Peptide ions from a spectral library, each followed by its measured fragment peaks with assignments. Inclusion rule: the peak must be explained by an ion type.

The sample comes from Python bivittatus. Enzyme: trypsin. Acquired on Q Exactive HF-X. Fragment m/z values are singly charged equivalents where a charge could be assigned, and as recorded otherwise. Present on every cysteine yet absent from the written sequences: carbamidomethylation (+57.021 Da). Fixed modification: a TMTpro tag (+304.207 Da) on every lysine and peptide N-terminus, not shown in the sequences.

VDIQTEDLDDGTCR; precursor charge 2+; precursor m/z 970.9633
(112.087 18) = imm(R-NH3)
(158.092 15) = y_1-NH3+
(175.119 75) = y_1+
(305.214 64) = cleaved tag
(318.123 48) = y_2-NH3+
(335.150 15) = y_2+
(376.288 76) = a_1+
(404.283 165) = b_1+
(475.208 18) = y_4-H2O+
(476.192 18) = y_8++
(493.219 578) = y_4+
(519.310 257) = b_2+
(591.219 17) = y_5-NH3+
(604.400 14) = a_3+
(608.246 298) = y_5+
(632.394 77) = b_3+
(706.245 12) = y_6-NH3+
(723.272 32) = y_6+
(760.453 85) = b_4+
(836.357 236) = y_7+
(843.489 11) = b_5-H2O+
(861.501 30) = b_5+
(951.383 58) = y_8+
(990.542 33) = b_6+
(1080.426 25) = y_9+
(1105.569 109) = b_7+
(1181.474 61) = y_10+
(1218.653 22) = b_8+
(1309.531 37) = y_11+
(1333.681 62) = b_9+
(1422.616 185) = y_12+
(1448.709 89) = b_10+
(1520.616 12) = y_13-NH3+
(1537.644 112) = y_13+
(1940.917 999) = p+
ID confidence: 99%

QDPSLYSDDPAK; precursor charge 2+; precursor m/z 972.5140
(136.076 13) = imm(Y)
(305.215 102) = cleaved tag
(405.278 43) = a_1+
(433.273 205) = b_1+
(451.320 267) = y_1+
(522.358 49) = y_2+
(548.300 887) = b_2+
(601.398 17) = y_3-H2O+
(619.410 999) = y_3+
(716.426 14) = y_4-H2O+
(732.384 74) = b_4+
(734.437 157) = y_4+
(817.474 50) = a_5+
(827.458 18) = b_5-H2O+
(845.469 117) = b_5+
(849.461 38) = y_5+
(936.497 124) = y_6+
(963.509 23) = p-H2O++
(980.537 29) = a_6+
(1008.531 107) = b_6+
(1095.567 23) = b_7+
(1099.559 113) = y_7+
(1210.591 114) = b_8+
(1212.643 27) = y_8+
(1299.671 15) = y_9+
(1307.601 26) = b_9-H2O+
(1325.618 408) = b_9+
(1378.715 28) = y_10-H2O+
(1396.729 350) = y_10+
(1465.709 13) = a_11+
(1493.711 43) = b_11+
(1511.760 34) = y_11+
(1944.019 673) = p+
ID confidence: 99%

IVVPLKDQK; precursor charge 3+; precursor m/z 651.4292
(305.214 645) = cleaved tag
(390.304 273) = a_1+
(418.299 703) = b_1+
(451.320 518) = y_1+
(517.367 635) = b_2+
(579.379 316) = y_2+
(616.436 701) = b_3+
(661.421 305) = int(LKD)
(694.405 191) = y_3+
(758.474 142) = int(PLKD)
(1126.707 131) = y_4+
(1336.845 999) = y_6+
(1373.901 184) = b_7+
(1435.915 186) = y_7+
(1534.983 189) = y_8+
ID confidence: 99%

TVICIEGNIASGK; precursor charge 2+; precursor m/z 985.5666
(305.214 114) = cleaved tag
(406.262 230) = b_1+
(451.320 129) = y_1+
(477.336 45) = a_2+
(487.320 43) = b_2-H2O+
(505.330 260) = b_2+
(508.341 159) = y_2+
(590.420 43) = a_3+
(595.373 248) = y_3+
(618.414 253) = b_3+
(666.411 222) = y_4+
(750.450 39) = a_4+
(778.445 195) = b_4+
(779.498 70) = y_5+
(863.536 41) = a_5+
(891.529 116) = b_5+
(893.537 37) = y_6+
(950.556 212) = y_7+
(1020.574 157) = b_6+
(1061.592 29) = y_8-H2O+
(1077.591 38) = b_7+
(1079.601 153) = y_8+
(1163.642 38) = a_8+
(1191.638 166) = b_8+
(1192.690 42) = y_9+
(1304.722 146) = b_9+
(1352.715 140) = y_10+
(1375.759 105) = b_10+
(1462.791 40) = b_11+
(1465.800 98) = y_11+
(1564.876 47) = y_12+
(1970.130 999) = p+
ID confidence: 99%

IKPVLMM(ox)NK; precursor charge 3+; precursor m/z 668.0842
(305.214 945) = cleaved tag
(310.212 82) = int(PVL)
(390.304 479) = a_1+
(418.299 836) = b_1+
(451.320 479) = y_1+
(565.363 443) = y_2+
(629.431 103) = int(KPV)
(648.401 541) = y_3-CH4SO+
(712.398 137) = y_3+
(742.516 91) = int(KPVL)
(779.441 494) = y_4-CH4SO+
(822.605 189) = a_2+
(843.439 123) = y_4+
(850.601 999) = b_2+
(947.655 96) = b_3+
(956.524 79) = y_5+
(1018.728 470) = a_4+
(1046.722 860) = b_4+
(1088.647 732) = y_7-CH4SO+
(1131.810 164) = a_5+
(1152.643 151) = y_7+
(1159.806 792) = b_5+
(1290.846 362) = b_6+
(1520.946 226) = y_8-CH4SO+
ID confidence: 99%